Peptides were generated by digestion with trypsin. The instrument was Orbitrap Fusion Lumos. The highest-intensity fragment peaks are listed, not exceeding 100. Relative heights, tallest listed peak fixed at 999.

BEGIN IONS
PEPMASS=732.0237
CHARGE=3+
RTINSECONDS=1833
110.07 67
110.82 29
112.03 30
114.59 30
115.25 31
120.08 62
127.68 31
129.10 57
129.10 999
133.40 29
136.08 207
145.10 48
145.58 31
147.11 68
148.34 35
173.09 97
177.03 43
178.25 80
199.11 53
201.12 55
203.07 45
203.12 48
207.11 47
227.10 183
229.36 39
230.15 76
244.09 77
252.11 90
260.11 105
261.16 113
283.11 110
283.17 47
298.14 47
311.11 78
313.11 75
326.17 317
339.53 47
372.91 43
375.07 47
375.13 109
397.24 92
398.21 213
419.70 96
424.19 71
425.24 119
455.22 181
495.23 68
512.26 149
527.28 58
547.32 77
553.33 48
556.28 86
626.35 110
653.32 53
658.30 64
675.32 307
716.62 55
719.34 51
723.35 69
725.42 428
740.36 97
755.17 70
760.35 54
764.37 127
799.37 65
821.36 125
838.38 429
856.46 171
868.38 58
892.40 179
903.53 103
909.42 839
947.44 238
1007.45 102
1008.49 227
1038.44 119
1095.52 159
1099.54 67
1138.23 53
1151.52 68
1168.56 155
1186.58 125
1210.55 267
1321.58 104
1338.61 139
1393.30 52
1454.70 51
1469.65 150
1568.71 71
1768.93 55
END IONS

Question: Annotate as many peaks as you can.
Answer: 147.11 = y1 +K; 261.16 = y2 +N; 398.21 = y3 +H; 512.26 = y4 +N; 675.32 = y5 +Y; 838.38 = y6 +Y; 419.70 = y6(2+); 909.42 = y7 +A; 455.22 = y7(2+); 1008.49 = y8 +V; 1095.52 = y9 +S; 1210.55 = y10 +D; 1338.61 = y11 +Q; 1469.65 = y12 +M; 1568.71 = y13 +V; 947.44 = y16(2+) +PEV; 173.09 = b2 +AT; 527.28 = b5 +KPE; 626.35 = b6 +V; 725.42 = b7 +V; 856.46 = b8 +M; 1099.54 = b10 +QD; 1186.58 = b11 +S; 129.10 = y1-H2O; 495.23 = y4-NH3; 658.30 = y5-NH3; 821.36 = y6-NH3; 892.40 = y7-NH3; 1321.58 = y11-NH3; 283.17 = b3-H2O; 1168.56 = b11-H2O; 145.10 = a2; 199.11 = internal PE-CO; 203.07 = internal DS; 227.10 = internal PE; 230.15 = internal TK; 244.09 = internal QD; 252.11 = internal NH; 260.11 = internal MQ; 326.17 = internal PEV; 375.13 = internal MQD; 425.24 = internal PEVV; 556.28 = internal PEVVM; 110.07 = imm. H; 136.08 = imm. Y

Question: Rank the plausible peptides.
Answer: ATKPEVVMQDSVAYYNHNK
Conf.: 0.99
Close rivals: nothing close

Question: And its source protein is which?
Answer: Peptidase M16 (CUC04_10990, A0A2G9IDH9), residues 657 to 675 (not unique: other genes encoding it, 13).

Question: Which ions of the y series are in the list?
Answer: y1, y2, y3, y4, y5, y6, y7, y8, y9, y10, y11, y12, y13 and y16.

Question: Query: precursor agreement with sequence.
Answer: The m/z should be 732.0248 in theory, so the error is -1.4 ppm.